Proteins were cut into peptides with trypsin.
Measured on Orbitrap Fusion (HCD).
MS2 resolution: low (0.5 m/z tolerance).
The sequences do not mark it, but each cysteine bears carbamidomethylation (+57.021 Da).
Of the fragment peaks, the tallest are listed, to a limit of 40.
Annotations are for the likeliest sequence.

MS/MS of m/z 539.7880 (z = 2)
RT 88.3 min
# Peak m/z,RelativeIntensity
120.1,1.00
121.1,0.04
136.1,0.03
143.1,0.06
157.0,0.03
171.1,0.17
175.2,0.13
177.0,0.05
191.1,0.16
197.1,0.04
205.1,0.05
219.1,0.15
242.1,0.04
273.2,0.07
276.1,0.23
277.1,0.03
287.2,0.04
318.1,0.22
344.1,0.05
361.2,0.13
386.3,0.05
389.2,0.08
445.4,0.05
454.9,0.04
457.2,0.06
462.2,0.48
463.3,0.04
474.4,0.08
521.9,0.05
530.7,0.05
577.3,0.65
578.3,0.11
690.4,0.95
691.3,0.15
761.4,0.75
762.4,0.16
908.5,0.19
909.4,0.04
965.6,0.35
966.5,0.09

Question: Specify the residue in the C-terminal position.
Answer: Arginine, symbol R.

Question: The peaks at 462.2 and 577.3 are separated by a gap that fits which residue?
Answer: The match is aspartate (D): gap 115.1, residue mass 115.0.

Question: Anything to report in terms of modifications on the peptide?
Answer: Negative.

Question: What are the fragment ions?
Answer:
ion	m/z
y1	175.2
y2	276.1
y3	462.2
y4	577.3
y5	690.4
y6	761.4
y7	908.5
y7²⁺	454.9
y8	965.6
b2	171.1
b3	318.1
b4	389.2
y1-H2O	157.0
y3-NH3	445.4
a2	143.1
a4	361.2
prec-H2O²⁺	530.7
immonium F	120.1
y3 M+1	463.3
y4 M+1	578.3
y5 M+1	691.3
y6 M+1	762.4
y7 M+1	909.4
y8 M+1	966.5

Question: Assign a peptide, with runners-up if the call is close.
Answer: LGFALDWTR (confident)

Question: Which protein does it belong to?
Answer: Leucine--tRNA ligase (leuS, A0A7Y7QUS2, Sphingomonas sanguinis), residues 115 to 123; it is shared, with other genes numbering 1.

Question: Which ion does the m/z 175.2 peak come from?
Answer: The annotation at m/z 175.2 is y1, which stands for the last residue (R), charge 1+.